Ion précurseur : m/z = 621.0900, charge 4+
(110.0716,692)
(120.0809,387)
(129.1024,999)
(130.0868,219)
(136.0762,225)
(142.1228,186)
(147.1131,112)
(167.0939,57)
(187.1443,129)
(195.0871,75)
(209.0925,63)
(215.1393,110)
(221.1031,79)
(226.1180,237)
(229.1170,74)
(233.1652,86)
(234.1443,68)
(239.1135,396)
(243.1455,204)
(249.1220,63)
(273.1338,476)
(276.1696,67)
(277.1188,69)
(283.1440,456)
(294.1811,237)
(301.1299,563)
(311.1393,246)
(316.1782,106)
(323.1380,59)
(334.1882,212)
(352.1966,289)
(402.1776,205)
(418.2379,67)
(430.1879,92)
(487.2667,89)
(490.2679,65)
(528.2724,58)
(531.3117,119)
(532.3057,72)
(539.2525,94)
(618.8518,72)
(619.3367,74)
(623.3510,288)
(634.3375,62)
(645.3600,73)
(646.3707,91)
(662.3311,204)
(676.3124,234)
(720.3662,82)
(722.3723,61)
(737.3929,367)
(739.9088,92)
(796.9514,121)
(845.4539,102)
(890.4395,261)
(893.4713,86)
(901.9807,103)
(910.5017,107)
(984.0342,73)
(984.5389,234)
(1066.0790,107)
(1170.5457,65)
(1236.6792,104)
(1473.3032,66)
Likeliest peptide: ITHYFIDLNKKENKNSNKFK, 0.99
Modifications: none | Molecular formula: C113H177N31O32 | Calculated mass: 2480.3176 Da | Mass error: +5.4 ppm | Matched intensity: 75% | Bonds covered: 12 of 19 | Protein: Phytanoyl-CoA hydroxylase-interacting protein-like (PHYHIPL, Q96FC7) | Position in protein: 80-99 | Species: Homo sapiens | Order taken from the database: I1-T2, I6-D7, N9-K10, K11-E12, N13-K14, S16-K18
Assignments:
110.0716,immonium H
120.0809,immonium F
129.1024,y1-H2O+
130.0868,y1-NH3+
136.0762,immonium Y
147.1131,y1+
187.1443,a2+
215.1393,b2+
221.1031,int. TH-H2O
229.1170,int. ID
239.1135,int. TH
243.1455,int. NK
273.1338,int. HY-CO
276.1696,y2-H2O+
283.1440,int. YF-CO
294.1811,y2+
301.1299,int. HY
311.1393,int. YF
334.1882,b3-H2O+
352.1966,b3+
402.1776,int. THY
490.2679,y8++
539.2525,int. YFID
623.3510,y5+
634.3375,a5+
662.3311,b5+
720.3662,y6-NH3+
737.3929,y6+
739.9088,y12++
845.4539,y14-NH3++
890.4395,b7+
901.9807,y15-NH3++
910.5017,y15++
984.0342,y16++
1236.6792,y10+

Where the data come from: Sample organism: Homo sapiens. Digested with trypsin. Ion dissociation was performed by HCD.